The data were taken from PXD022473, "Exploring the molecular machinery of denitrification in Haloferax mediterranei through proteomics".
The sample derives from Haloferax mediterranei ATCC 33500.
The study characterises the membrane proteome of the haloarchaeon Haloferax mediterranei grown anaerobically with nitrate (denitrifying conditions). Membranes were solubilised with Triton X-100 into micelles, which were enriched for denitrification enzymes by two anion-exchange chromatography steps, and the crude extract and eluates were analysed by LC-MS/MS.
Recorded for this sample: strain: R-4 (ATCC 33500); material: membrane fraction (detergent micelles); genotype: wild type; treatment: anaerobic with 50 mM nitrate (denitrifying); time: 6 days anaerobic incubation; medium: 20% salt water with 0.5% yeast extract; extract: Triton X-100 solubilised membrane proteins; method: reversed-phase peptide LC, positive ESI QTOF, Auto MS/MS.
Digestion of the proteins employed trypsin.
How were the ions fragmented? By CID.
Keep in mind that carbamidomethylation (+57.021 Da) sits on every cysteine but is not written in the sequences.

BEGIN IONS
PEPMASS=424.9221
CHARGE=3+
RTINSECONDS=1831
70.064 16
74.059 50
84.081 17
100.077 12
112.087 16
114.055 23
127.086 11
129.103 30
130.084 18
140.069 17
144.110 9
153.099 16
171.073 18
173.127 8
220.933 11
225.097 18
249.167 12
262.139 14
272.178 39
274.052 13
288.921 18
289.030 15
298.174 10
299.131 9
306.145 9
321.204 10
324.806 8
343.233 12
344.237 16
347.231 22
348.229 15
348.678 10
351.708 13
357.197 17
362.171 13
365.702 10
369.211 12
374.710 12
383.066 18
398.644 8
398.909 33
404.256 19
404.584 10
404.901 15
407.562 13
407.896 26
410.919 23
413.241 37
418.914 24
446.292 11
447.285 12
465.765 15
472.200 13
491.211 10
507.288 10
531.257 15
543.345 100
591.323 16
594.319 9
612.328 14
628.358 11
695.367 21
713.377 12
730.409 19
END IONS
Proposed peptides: {"KITK(+43.01)DTPVTVK": "good"}
Formula: C56H101N15O18
Species: Haloferax mediterranei
Order not fixed by the main ion series: K1-T3, K4-T6, T9-V10
Marked peaks:
y1++ 74.059
y3 347.231
y4 446.292
y5 543.345
y5++ 272.178
y8++ 465.765
b3 343.233
b6 730.409
b6++ 365.702
y1-H2O 129.103
y1-NH3 130.084
y9-H2O++ 507.288
b5-NH3 612.328
b6-NH3 713.377
b6-NH3++ 357.197
parent-H2O+++ 418.914
internal-TPV 298.174
immonium P 70.064
immonium K-NH3 84.081